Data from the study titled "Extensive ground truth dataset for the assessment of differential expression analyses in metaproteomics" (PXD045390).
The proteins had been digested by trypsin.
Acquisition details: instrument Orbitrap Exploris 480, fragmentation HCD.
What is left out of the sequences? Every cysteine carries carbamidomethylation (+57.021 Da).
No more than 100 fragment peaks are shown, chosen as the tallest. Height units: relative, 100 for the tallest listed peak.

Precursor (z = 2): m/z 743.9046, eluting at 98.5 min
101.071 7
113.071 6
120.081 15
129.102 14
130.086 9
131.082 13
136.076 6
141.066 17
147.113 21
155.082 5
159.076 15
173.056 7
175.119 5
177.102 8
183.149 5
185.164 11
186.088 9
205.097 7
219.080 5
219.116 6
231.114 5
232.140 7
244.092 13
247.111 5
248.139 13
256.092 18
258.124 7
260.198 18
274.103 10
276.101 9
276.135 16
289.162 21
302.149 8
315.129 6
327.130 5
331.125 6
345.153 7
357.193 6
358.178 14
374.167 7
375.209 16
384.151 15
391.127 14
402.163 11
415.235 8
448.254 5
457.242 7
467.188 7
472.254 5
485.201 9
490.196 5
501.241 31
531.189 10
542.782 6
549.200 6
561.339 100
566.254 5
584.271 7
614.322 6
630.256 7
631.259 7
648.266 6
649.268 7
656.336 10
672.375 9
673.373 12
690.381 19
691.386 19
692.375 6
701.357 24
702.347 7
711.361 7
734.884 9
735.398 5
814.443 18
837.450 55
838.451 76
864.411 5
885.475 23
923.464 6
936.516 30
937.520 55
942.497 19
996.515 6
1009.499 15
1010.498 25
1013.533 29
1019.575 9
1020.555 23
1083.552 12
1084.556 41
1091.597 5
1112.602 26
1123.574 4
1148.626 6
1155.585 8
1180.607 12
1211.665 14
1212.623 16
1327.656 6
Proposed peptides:
#1 QFVVQALSIPDNR | 99%
Calculated monoisotopic mass: 1485.7940 Da; Precursor mass error: +0.5 ppm; Neutral mass: 1485.795 Da; Order not shown by the fragments: Q1-F2, P10-D11
Fragment ions: 101.071 [a1] | 120.081 [Imm-F] | 175.119 [y1] | 248.139 [a2] | 258.124 [b2-H2O] | 276.135 [b2] | 289.162 [y2] | 327.130 [int. PDN] | 357.193 [b3-H2O] | 358.178 [b3-NH3] | 375.209 [b3] | 457.242 [b4-NH3] | 501.241 [y4] | 614.322 [y5] | 656.336 [b6-NH3] | 673.373 [b6] | 701.357 [y6] | 734.884 [precursor-H2O 2+] | 735.398 [precursor-NH3 2+] | 814.443 [y7] | 885.475 [y8] | 996.515 [y9-NH3] | 1013.533 [y9] | 1112.602 [y10] | 1211.665 [y11]
Likely interfering peptide: GTDGAM(+15.99)VFEPGFLK, 2+, precursor 742.86. Ions: 147.113 [y1] | 159.076 [b2] | 260.198 [y2] | 274.103 [b3] | 331.125 [b4] | 402.163 [b5] | 549.200 [b6] | 561.339 [y5] | 648.266 [b7] | 690.381 [y6] | 837.450 [y7] | 936.516 [y8] | 1083.552 [y9]